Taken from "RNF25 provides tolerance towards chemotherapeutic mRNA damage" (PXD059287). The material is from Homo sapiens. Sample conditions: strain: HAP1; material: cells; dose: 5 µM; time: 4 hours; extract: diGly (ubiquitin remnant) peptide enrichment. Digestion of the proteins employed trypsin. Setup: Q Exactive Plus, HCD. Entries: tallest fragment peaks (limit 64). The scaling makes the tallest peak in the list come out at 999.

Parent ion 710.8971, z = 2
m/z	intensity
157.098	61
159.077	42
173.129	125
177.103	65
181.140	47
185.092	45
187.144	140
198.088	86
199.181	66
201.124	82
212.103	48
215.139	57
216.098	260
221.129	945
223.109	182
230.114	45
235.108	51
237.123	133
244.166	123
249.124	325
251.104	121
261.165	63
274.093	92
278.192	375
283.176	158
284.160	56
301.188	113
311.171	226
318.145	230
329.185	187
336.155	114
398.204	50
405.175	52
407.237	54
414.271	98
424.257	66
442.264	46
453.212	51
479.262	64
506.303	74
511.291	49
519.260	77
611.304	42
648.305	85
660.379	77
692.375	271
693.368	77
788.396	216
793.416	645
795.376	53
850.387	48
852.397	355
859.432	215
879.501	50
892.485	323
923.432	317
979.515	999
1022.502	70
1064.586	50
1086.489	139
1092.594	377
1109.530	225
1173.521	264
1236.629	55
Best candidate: GGTLLSVTGEVEPR(+6) (good)
Modifications: a heavy SILAC label on R14
Chemical formula: C54[13C]6H103N17O22
Theoretical neutral mass: 1419.7665 Da
Measured neutral mass: 1419.780 Da
Order not fixed by the main ion series: G1-T3, G9-E10
Ions assigned:
* 159.077 = internal-GT
* 173.129 = internal-LS-CO
* 181.140 = y1+
* 187.144 = internal-TL-CO
* 198.088 = b3-H2O+
* 201.124 = internal-LS
* 215.139 = internal-TL
* 216.098 = b3+
* 261.165 = y2-NH3+
* 278.192 = y2+
* 301.188 = a4+
* 311.171 = b4-H2O+
* 329.185 = b4+
* 407.237 = y3+
* 414.271 = a5+
* 424.257 = b5-H2O+
* 442.264 = b5+
* 506.303 = y4+
* 511.291 = b6-H2O+
* 692.375 = y6+
* 793.416 = y7+
* 892.485 = y8+
* 979.515 = y9+
* 1092.594 = y10+